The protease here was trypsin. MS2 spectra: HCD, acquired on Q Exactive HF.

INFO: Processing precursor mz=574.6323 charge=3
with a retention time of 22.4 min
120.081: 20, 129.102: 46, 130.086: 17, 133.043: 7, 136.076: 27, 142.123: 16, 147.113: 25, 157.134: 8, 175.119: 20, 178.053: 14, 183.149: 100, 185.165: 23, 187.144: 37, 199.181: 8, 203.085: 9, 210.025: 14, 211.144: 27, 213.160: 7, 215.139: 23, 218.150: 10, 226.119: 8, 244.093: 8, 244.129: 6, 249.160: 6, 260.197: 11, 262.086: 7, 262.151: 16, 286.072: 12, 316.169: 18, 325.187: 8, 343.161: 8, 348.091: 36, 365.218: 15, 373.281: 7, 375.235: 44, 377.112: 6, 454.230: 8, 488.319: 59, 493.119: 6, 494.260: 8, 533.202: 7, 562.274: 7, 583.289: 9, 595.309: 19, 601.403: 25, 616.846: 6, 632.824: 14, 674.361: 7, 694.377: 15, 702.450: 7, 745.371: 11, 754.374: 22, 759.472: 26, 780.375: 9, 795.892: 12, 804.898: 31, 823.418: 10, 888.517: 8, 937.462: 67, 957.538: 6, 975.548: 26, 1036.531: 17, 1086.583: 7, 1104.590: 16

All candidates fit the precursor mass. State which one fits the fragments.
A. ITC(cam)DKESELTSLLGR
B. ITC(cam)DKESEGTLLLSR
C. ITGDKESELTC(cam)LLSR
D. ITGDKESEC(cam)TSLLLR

ITC(cam)DKESEGTLLLSR, labeled B. Count of matched b and y ions: 10 for A, 15 for B, 7 for C and 6 for D.

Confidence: confident
Peak assignments: y1 +R = 175.12, y2 +S = 262.15, y3 +L = 375.24, y4 +L = 488.32, y5 +L = 601.40, y6 +T = 702.45, y7 +G = 759.47, y8 +E = 888.52, y9 +S = 975.55, y10 +E = 1104.59, y11 2+ +K = 616.85, y12 2+ +D = 674.36, y13 2+ +C(cam) = 754.37, y14 2+ +T = 804.90, b2 +IT = 215.14, y9-H2O = 957.54, y10-H2O = 1086.58, y13-H2O 2+ = 745.37, y14-H2O 2+ = 795.89, a2 = 187.14, internal-TC(cam)D = 377.11, internal-C(cam)DKE = 533.20, Imm-C(cam) = 133.04